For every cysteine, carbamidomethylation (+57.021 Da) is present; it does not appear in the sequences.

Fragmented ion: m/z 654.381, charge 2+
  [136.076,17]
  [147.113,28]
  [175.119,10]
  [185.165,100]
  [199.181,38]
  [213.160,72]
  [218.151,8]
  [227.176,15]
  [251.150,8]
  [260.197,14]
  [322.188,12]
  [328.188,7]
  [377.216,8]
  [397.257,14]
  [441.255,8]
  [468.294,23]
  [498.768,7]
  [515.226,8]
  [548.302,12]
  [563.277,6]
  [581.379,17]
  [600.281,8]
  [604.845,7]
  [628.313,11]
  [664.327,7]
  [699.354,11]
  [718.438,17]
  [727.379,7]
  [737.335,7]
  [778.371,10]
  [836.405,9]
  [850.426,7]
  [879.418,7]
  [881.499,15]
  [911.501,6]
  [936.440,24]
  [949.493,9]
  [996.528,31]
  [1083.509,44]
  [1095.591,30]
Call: VLVDYHIAHLK
How sure: high, 99%
Modified residues: none; Monoisotopic mass: 1306.7398 Da; Bond coverage: 10 of 10; Observed mass: 1306.747 Da
Explained peaks: y1 147.11, y2 260.20, y3 397.26, y4 468.29, y5 581.38, y6 718.44, y7 881.50, y7²⁺ 441.26, y8 996.53, y8²⁺ 498.77, y9 1095.59, y9²⁺ 548.30, y10²⁺ 604.85, b2 213.16, b6 727.38, b8 911.50, a2 185.17, internal-HI 251.15, internal-HIA 322.19, internal-LVD 328.19, internal-VDYH 515.23, immonium Y 136.08
Likely interfering peptide: IIFGTNTADTTR [z=2] - y1 175.12, b2 227.18, y3 377.22, y5 563.28, y6 664.33, y7 778.37, y8 879.42, y9 936.44, y10 1083.51

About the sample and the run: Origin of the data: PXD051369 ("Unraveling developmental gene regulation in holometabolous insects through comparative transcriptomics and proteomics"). Origin (species): Bombyx mori. Sample conditions: material: whole animal; time: egg, freshly laid (white); stage: egg. Proteins were digested with trypsin. Acquisition: HCD on Orbitrap Exploris 480.